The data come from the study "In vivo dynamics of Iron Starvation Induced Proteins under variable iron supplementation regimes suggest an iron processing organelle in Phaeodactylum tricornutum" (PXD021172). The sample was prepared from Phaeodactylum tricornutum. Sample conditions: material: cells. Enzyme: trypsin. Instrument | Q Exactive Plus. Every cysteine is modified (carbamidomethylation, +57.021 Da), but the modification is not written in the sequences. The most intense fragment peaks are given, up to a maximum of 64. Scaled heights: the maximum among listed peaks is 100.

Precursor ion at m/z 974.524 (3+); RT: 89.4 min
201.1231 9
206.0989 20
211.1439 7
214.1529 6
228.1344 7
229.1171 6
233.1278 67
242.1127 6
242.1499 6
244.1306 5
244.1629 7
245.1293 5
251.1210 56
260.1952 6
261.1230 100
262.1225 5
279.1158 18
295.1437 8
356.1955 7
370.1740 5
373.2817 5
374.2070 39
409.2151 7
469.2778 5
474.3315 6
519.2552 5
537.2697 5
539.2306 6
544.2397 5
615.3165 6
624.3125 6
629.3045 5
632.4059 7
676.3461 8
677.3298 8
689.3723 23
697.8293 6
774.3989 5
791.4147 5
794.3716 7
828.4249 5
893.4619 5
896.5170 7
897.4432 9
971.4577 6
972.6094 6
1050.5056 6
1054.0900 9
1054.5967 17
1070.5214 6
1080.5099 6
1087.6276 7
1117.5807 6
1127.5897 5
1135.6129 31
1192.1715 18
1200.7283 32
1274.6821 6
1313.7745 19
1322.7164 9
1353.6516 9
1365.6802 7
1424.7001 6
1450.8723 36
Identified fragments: 260.1952 -> y2 +LK; 373.2817 -> y3 +L; 474.3315 -> y4 +T; 632.4059 -> y6 +SA; 972.6094 -> y9 +LVQ; 1087.6276 -> y10 +D; 1200.7283 -> y11 +L; 1450.8723 -> y13 +HI; 896.5170 -> y16²⁺ +NNI; 1054.0900 -> y19²⁺ +SEV; 1135.6129 -> y20²⁺ +Y; 1192.1715 -> y21²⁺ +I; 279.1158 -> b2 +MF; 539.2306 -> b4 +PY; 251.1210 -> a2; 374.2070 -> int(PYI); 537.2697 -> int(PYIY); 1054.5967 -> y19²⁺ iso1
Leading candidate: MFPYIYSEVNNIHILDLVQSATLLK
ID confidence: 99%
PTMs: none; Elemental formula: C136H213N31O38S; Calculated mass: 2920.5409 Da; Matched intensity: 39%; Bond coverage: 13 of 24; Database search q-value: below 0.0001